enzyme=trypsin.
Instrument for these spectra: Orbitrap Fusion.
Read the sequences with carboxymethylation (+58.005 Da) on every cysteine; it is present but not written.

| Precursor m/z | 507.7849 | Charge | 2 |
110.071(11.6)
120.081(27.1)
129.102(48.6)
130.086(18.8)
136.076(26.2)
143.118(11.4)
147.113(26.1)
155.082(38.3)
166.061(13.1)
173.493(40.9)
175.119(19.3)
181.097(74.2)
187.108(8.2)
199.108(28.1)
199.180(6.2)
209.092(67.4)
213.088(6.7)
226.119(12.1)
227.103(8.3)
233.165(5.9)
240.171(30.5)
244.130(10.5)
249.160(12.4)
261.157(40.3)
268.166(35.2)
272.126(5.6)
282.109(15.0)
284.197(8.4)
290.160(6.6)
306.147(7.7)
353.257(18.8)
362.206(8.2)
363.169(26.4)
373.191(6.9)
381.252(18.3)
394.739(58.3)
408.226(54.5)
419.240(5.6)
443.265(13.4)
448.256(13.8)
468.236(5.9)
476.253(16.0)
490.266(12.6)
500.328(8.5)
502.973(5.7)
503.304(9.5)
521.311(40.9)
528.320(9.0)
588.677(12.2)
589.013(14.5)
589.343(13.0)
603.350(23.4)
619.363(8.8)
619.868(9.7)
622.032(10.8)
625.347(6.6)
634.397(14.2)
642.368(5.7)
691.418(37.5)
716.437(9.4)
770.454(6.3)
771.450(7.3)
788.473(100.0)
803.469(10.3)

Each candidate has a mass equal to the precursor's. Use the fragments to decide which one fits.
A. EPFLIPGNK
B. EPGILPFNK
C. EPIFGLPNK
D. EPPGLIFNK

EPPGLIFNK, listed as D.

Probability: 99%
What each peak is: y1 = 147.113, y2 = 261.157, y3 = 408.226, y4 = 521.311, y5 = 634.397, y6 = 691.418, y7 = 788.473, y7^2 = 394.739, y8^2 = 443.265, b2 = 227.103, y1-H2O = 129.102, y1-NH3 = 130.086, y2-NH3 = 244.130, y4-H2O = 503.304, y7-NH3 = 771.450, b2-H2O = 209.092, b3-H2O = 306.147, b4-H2O = 363.169, b5-H2O = 476.253, b6-H2O = 589.343, a2 = 199.108, int(PG) = 155.082, int(PGL) = 268.166, int(GLI) = 284.197, int(PGLI) = 381.252, int(PGLIF) = 528.320, int(PGLIFN) = 642.368, Imm-F = 120.081